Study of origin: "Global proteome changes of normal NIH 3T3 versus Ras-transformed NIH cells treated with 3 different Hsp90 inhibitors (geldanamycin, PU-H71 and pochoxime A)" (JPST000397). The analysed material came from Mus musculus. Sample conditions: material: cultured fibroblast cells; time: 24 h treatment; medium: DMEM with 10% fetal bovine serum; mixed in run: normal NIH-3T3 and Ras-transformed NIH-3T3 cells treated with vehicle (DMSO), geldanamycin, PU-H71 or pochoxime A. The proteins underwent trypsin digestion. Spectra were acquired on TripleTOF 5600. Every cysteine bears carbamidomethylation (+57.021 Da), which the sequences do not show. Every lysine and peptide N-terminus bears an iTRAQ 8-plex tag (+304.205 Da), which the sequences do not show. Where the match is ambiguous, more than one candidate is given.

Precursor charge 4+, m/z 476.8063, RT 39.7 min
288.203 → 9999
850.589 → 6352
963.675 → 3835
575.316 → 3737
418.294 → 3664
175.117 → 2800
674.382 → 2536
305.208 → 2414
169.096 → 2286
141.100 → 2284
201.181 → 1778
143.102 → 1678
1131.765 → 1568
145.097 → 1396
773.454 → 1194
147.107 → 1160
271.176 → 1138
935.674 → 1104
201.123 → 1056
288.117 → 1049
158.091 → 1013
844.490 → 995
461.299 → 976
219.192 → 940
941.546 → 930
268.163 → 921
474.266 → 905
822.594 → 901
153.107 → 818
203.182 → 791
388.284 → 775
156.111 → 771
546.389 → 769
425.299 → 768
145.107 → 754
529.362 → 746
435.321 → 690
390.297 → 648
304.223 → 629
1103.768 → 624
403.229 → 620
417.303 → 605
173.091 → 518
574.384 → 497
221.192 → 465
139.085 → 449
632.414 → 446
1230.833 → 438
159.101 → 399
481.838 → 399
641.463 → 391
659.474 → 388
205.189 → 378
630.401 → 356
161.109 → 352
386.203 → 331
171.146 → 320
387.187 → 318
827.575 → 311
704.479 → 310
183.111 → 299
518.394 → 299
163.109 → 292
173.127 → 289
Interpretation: LKLPAVVTADLR
Estimated confidence: 0.99
Precursor mass error: -6.2 ppm | Cleavages seen: 11 of 11 | Neutral mass: 1903.196 Da | Stretches of unproven order: none
Peak assignments: 145.097 int. TA-CO | 158.091 y(1)-NH3 | 169.096 int. PA | 173.091 int. TA | 173.127 int. VT-CO | 175.117 y(1) | 183.111 int. VT-H2O | 201.123 int. VT | 268.163 int. PAV | 271.176 y(2)-NH3 | 288.117 int. TAD | 288.203 y(2) | 386.203 y(3)-NH3 | 387.187 int. VTAD | 390.297 a(1) | 403.229 y(3) | 418.294 b(1) | 474.266 y(4) | 518.394 int. KL-CO | 546.389 int. KL | 575.316 y(5) | 674.382 y(6) | 773.454 y(7) | 822.594 a(2) | 844.490 y(8) | 850.589 b(2) | 935.674 a(3) | 941.546 y(9) | 963.675 b(3) | 1103.768 a(5) | 1131.765 b(5) | 1230.833 b(6)